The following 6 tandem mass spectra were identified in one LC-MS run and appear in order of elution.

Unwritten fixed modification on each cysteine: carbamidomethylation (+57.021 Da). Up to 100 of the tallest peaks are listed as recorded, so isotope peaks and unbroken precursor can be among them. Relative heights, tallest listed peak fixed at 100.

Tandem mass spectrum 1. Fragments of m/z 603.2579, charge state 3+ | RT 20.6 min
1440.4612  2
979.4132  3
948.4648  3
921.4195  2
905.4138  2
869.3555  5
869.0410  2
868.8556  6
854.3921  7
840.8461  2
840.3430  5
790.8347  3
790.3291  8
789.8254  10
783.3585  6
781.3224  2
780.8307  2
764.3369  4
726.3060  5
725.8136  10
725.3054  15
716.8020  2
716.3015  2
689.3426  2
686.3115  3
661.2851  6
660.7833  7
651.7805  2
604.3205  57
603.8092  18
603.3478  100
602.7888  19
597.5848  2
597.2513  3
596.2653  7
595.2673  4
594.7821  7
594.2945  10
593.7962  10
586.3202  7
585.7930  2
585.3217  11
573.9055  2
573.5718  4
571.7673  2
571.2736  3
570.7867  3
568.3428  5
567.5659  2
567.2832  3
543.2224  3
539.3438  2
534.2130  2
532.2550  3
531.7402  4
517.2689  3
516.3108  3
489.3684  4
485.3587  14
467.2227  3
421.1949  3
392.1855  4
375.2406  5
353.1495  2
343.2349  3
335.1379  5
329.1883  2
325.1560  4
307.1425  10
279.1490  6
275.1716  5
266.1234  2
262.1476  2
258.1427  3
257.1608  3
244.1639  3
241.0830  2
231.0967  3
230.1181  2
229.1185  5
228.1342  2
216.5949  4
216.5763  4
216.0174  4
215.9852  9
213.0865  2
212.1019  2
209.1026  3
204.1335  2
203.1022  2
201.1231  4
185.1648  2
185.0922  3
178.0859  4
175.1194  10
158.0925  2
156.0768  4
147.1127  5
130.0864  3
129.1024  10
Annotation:
- y1 +R, 175.1194
- y7 2+, 467.2227
- y8 2+ +E, 531.7402
- y9 2+ +E, 596.2653
- y10 2+ +E, 660.7833
- y11 2+ +E, 725.3054
- y12 2+ +E, 789.8254
- y13 2+ +T, 840.3430
- y14 2+ +G, 868.8556
- y1-NH3, 158.0925
- y10-H2O 2+, 651.7805
- y11-H2O 2+, 716.3015
- y12-H2O 2+, 780.8307
- y12-NH3 2+, 781.3224
- b3-H2O, 212.1019
- parent-H2O 3+, 597.2513
- parent-H2O 3+ M+1, 597.5848
- y10 2+ M+1, 661.2851
- y11-H2O 2+ M+1, 716.8020
- y11 2+ M+1, 725.8136
- y12 2+ M+1, 790.3291
- y12 2+ M+2, 790.8347
- y13 2+ M+1, 840.8461
- y14 2+ M+1, 869.3555
Suggested sequence: AGTEEEEEEEEQSRR (almost certain)
PTMs: none
Error: +0.8 ppm
Bond coverage: 9 of 14
Source protein: Proteasome assembly chaperone 1 (Psmg1, Q9JK23)
Observed mass: 1806.752 Da

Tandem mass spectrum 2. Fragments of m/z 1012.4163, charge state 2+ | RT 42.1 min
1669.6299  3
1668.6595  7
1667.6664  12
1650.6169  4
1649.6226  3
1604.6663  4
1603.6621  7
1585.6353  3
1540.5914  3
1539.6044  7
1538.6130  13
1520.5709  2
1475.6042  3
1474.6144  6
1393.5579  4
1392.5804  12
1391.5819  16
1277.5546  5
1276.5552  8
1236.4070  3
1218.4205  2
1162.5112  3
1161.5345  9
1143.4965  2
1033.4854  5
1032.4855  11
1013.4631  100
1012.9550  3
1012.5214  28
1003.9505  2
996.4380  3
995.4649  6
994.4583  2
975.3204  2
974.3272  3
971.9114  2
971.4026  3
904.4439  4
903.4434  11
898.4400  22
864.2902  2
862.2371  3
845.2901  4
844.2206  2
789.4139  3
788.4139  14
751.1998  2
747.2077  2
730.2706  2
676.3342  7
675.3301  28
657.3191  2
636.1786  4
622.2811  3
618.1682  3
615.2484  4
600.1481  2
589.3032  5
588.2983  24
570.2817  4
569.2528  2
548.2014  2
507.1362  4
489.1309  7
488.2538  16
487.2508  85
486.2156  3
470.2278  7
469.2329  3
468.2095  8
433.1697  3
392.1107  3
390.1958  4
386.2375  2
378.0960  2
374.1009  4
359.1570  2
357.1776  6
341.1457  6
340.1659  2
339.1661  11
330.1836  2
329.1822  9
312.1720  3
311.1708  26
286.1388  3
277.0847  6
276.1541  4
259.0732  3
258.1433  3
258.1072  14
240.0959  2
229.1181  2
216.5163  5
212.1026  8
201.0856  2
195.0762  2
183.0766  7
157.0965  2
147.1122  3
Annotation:
- y1 +K, 147.1122
- y2 +E, 276.1541
- y3 +N, 390.1958
- y4 +P, 487.2508
- y5 +T, 588.2983
- y6 +S, 675.3301
- y7 +L, 788.4139
- y8 +D, 903.4434
- y9 +E, 1032.4855
- y10 +E, 1161.5345
- y11 +D, 1276.5552
- y12 +D, 1391.5819
- y13 +M(ox), 1538.6130
- y14 +E, 1667.6664
- b2 +EA, 201.0856
- b3 +G, 258.1072
- b4 +V, 357.1776
- b5 +E, 486.2156
- b11, 1236.4070
- y2-H2O, 258.1433
- y4-H2O, 469.2329
- y4-NH3, 470.2278
- y5-H2O, 570.2817
- y6-H2O, 657.3191
- y10-H2O, 1143.4965
- y13-CH4SO, 1474.6144
- y14-CH4SO, 1603.6621
- y14-H2O, 1649.6226
- b2-H2O, 183.0766
- b3-H2O, 240.0959
- b4-H2O, 339.1661
- b5-H2O, 468.2095
- b6-CH4SO, 569.2528
- b6-H2O, 615.2484
- b7-H2O, 730.2706
- b8-H2O, 845.2901
- b9-H2O, 974.3272
- b11-H2O, 1218.4205
- a4, 329.1822
- internal GV, 157.0965
- internal PN, 212.1026
- internal VE, 229.1181
- internal EM(ox)-H2O, 259.0732
- internal EM(ox), 277.0847
- internal GVE, 286.1388
- internal PNE, 341.1457
- internal EM(ox)D-H2O, 374.1009
- internal M(ox)DD, 378.0960
- internal EM(ox)D, 392.1107
- internal EM(ox)DD, 507.1362
- a4 M+1, 330.1836
- b4-H2O M+1, 340.1659
- y4 M+1, 488.2538
- y5 M+1, 589.3032
- y6 M+1, 676.3342
- y7 M+1, 789.4139
- y8 M+1, 904.4439
- y9 M+1, 1033.4854
- y11 M+1, 1277.5546
- y12 M+1, 1392.5804
- y13 M+1, 1539.6044
- y14-CH4SO M+1, 1604.6663
- y14-H2O M+1, 1650.6169
- y14 M+1, 1668.6595
Suggested sequence: EAGVEM(ox)DDEEDLSTPNEK (almost certain)
PTMs: oxidation on M6
Error: -1.5 ppm
Bond coverage: 16 of 17
Source protein: Aspartate--tRNA ligase, cytoplasmic (Dars1, Q922B2)
Observed mass: 2022.818 Da

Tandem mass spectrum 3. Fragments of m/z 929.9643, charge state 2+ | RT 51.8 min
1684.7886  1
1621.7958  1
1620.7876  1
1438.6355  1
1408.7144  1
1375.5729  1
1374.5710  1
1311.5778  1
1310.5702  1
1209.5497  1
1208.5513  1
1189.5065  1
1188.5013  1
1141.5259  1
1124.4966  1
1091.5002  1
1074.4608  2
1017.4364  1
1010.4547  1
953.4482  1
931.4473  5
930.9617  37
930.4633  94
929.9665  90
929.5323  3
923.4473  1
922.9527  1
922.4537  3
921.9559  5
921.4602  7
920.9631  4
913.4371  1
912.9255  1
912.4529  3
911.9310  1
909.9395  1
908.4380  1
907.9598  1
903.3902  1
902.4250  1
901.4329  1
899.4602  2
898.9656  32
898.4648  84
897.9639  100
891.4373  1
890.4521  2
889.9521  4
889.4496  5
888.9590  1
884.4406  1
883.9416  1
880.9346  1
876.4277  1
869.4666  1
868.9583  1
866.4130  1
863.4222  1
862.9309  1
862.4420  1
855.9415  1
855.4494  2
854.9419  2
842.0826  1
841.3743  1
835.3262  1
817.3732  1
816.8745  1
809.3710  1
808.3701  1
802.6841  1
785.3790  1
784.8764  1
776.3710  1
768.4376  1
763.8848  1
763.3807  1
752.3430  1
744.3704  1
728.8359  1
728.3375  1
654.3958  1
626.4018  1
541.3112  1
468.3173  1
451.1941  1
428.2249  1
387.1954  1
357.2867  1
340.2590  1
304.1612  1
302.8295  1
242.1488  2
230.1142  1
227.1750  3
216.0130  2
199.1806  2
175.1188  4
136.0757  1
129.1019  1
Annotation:
- y1 +R, 175.1188
- y2 +E, 304.1612
- y3 +M(ox), 451.1941
- y6 +SNR, 808.3701
- y9 +GPE, 1091.5002
- y13 2+, 816.8745
- b2 +LI, 227.1750
- b3 +I, 340.2590
- b4 +Q, 468.3173
- b5 +W, 654.3958
- b6 +N, 768.4376
- b12, 1408.7144
- b14 +M(ox)E, 1684.7886
- y3-CH4SO, 387.1954
- y6-CH4SO, 744.3704
- y8-NH3, 1017.4364
- y9-NH3, 1074.4608
- y10-NH3, 1188.5013
- y11-NH3, 1374.5710
- y13-CH4SO 2+, 784.8764
- a2, 199.1806
- a5, 626.4018
- parent-CH4SO 2+, 897.9639
- parent-H2O 2+, 920.9631
- parent-NH3 2+, 921.4602
- parent 2+, 929.9665
- y13-CH4SO 2+ M+1, 785.3790
- y6 M+1, 809.3710
- y13 2+ M+1, 817.3732
- parent-CH4SO 2+ M+1, 898.4648
- parent-CH4SO 2+ M+2, 898.9656
- parent-CH4SO 2+ M+3, 899.4602
- parent-NH3 2+ M+1, 921.9559
- parent-NH3 2+ M+2, 922.4537
- parent-NH3 2+ M+3, 922.9527
- parent 2+ M+1, 930.4633
- parent 2+ M+2, 930.9617
- y10-NH3 M+1, 1189.5065
- y11-NH3 M+1, 1375.5729
Suggested sequence: LIIQWNGPESNRM(ox)ER (highly likely)
PTMs: oxidation on M13
Error: -0.8 ppm
Bond coverage: 9 of 14
Source protein: Villin-1 (Vil1, Q62468)
Observed mass: 1857.914 Da

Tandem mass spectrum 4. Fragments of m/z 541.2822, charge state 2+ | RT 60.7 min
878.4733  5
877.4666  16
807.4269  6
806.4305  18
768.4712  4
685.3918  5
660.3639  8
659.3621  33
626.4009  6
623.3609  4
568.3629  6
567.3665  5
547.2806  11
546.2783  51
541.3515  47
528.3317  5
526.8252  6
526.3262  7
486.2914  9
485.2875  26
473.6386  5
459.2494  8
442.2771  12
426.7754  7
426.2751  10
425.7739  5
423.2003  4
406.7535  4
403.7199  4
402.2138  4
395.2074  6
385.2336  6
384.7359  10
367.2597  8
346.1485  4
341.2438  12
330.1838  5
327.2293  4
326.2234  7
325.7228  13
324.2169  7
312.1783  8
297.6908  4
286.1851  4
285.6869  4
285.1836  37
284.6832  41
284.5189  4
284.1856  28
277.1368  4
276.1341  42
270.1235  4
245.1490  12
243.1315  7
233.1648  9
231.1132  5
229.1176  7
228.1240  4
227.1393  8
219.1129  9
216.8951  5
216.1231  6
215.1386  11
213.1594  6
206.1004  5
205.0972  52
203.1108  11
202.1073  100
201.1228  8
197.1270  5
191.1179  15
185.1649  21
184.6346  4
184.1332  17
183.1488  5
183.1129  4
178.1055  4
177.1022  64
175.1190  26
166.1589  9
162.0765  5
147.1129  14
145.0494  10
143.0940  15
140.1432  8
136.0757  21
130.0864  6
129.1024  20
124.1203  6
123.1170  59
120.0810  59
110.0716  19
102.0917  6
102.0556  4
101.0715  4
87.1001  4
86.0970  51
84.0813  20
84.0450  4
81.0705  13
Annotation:
- y1 +R, 175.1190
- y2 +H, 312.1783
- y3 +F, 459.2494
- y4 +S, 546.2783
- y5 +I, 659.3621
- y5 2+, 330.1838
- y6 +F, 806.4305
- y6 2+, 403.7199
- y7 +A, 877.4666
- b2 +GF, 205.0972
- b3 +A, 276.1341
- b4 +F, 423.2003
- y6-NH3 2+, 395.2074
- a2, 177.1022
- imm. L/I, 86.0970
- imm. H, 110.0716
- imm. F, 120.0810
- imm. L/I M+1, 87.1001
- a2 M+1, 178.1055
- b2 M+1, 206.1004
- b3 M+1, 277.1368
- y4 M+1, 547.2806
- y5 M+1, 660.3639
- y6 M+1, 807.4269
- y7 M+1, 878.4733
Suggested sequence: GFAFISFHR (almost certain)
PTMs: none
Error: -0.6 ppm
Bond coverage: 7 of 8
Source protein: Eukaryotic translation initiation factor 3 subunit G (Eif3g, Q9Z1D1)
Observed mass: 1080.550 Da

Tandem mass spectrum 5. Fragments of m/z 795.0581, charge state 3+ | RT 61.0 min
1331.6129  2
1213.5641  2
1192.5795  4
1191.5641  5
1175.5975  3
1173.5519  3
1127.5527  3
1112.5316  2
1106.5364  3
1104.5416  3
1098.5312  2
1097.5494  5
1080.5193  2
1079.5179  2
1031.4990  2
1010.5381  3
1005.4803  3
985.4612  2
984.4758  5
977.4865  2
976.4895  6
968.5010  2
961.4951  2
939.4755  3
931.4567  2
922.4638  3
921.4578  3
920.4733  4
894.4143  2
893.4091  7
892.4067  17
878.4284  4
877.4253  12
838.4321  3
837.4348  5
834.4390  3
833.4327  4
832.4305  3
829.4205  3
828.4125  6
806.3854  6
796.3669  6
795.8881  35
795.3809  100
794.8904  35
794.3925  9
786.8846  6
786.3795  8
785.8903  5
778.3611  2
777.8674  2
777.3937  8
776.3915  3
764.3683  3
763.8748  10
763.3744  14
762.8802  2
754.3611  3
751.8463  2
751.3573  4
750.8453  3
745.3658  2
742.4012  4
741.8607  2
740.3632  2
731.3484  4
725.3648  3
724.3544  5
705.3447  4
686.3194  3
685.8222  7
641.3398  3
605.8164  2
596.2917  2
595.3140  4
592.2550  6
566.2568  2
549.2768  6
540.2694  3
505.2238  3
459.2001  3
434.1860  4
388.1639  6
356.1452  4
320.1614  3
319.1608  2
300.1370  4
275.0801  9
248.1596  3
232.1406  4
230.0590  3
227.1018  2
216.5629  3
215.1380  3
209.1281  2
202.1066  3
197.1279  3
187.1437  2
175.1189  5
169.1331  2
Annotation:
- y2 +TK, 248.1596
- y5 +SM(ox)I, 595.3140
- y6 +E, 724.3544
- y7 +L, 837.4348
- y8 +M(ox), 984.4758
- y9 +Q, 1112.5316
- y10 +T, 1213.5641
- b2 +CN, 275.0801
- b3 +L, 388.1639
- b4 +A, 459.2001
- y8-CH4SO, 920.4733
- y7 M+1, 838.4321
Suggested sequence: CNLAGKPVVCATQM(ox)LESM(ox)ITK (highly likely)
PTMs: oxidation on M14 and oxidation on M18
Error: +4.6 ppm
Bond coverage: 10 of 20
Source protein: Pyruvate kinase PKLR (Pklr, P53657)
Observed mass: 2382.152 Da

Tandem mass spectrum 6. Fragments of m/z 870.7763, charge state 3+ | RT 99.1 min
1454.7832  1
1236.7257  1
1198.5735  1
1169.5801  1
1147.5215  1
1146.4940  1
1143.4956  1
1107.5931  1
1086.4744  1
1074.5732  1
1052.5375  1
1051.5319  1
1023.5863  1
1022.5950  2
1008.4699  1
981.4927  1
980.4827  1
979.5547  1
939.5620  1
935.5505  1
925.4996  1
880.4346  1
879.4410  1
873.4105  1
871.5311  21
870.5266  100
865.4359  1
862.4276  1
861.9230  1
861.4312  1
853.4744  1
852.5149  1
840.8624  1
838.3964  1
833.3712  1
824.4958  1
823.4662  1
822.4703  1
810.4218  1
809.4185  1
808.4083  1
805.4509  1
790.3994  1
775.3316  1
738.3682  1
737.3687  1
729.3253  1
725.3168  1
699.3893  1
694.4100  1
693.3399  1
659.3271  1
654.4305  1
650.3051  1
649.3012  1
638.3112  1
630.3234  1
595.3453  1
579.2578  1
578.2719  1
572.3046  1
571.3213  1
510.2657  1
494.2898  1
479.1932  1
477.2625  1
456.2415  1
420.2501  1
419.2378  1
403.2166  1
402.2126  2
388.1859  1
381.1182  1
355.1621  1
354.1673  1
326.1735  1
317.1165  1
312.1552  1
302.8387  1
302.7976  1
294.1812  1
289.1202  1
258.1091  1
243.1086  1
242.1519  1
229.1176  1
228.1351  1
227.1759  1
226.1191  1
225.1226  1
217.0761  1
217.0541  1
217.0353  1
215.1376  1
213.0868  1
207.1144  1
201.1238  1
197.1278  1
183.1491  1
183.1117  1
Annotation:
- y2 +FK, 294.1812
- y4 +SL, 494.2898
- y5 +T, 595.3453
- y6 +V, 694.4100
- y7 +Q, 822.4703
- y8 +I, 935.5505
- y9 +S, 1022.5950
- y11 +TL, 1236.7257
- b8, 873.4105
- b11 +GSE, 1146.4940
- b16 2+, 838.3964
- y4-NH3, 477.2625
- y7-NH3, 805.4509
- b3-H2O, 355.1621
- b14-H2O 2+, 729.3253
- y7 M+1, 823.4662
Suggested sequence: EDKGQESVGSEVETLSIQVTSLFK (highly likely)
PTMs: none
Error: -0.1 ppm
Bond coverage: 10 of 23
Source protein: Optineurin (Optn, Q8K3K8)
Observed mass: 2609.307 Da

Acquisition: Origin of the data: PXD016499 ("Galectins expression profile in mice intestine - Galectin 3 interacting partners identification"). Source species: Mus musculus. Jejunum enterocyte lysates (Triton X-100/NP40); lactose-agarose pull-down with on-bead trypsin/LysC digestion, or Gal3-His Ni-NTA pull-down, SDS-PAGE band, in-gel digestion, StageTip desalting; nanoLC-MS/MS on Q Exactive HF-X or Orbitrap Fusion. Recorded for this sample: strain: C57BL/6; material: jejunum enterocytes. Enzyme used for proteolysis: trypsin. Fragmentation type: HCD.